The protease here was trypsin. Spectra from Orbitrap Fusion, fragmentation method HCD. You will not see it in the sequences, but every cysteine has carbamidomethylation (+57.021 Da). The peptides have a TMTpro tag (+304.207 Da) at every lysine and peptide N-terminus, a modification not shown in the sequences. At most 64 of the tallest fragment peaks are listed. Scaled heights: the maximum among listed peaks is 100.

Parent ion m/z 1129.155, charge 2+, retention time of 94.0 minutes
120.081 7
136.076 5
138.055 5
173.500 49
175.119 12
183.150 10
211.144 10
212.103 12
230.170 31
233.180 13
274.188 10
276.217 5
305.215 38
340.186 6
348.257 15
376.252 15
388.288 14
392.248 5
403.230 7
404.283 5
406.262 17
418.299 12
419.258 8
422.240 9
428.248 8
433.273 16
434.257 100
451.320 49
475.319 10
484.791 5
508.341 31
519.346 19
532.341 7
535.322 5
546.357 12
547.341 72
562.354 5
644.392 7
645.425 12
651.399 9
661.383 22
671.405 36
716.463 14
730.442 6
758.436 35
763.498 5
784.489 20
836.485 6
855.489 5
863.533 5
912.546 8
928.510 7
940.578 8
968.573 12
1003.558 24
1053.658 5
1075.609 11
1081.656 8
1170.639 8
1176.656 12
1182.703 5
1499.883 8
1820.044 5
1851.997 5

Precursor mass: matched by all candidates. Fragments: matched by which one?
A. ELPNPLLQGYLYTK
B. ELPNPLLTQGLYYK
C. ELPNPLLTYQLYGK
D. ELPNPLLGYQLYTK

It's C: ELPNPLLTYQLYGK. Looking at matched b and y ions, we get 11 for A, 13 for B, 16 for C and 11 for D.

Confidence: very high
Peaks accounted for: immonium Y at 136.08 | int. LP-CO at 183.15 | int. LP at 211.14 | int. PN at 212.10 | whole tag at 305.22 | a1 at 406.26 | int. LPNP at 422.24 | b1 at 434.26 | y1 at 451.32 | y2 at 508.34 | a2 at 519.35 | int. PNPLL at 535.32 | b2 at 547.34 | b3 at 644.39 | y3 at 671.41 | a4 at 730.44 | b4 at 758.44 | y4 at 784.49 | b5 at 855.49 | y5 at 912.55 | a6 at 940.58 | b6 at 968.57 | a7 at 1053.66 | y6 at 1075.61 | b7 at 1081.66 | y7 at 1176.66 | b8 at 1182.70 | y10 at 1499.88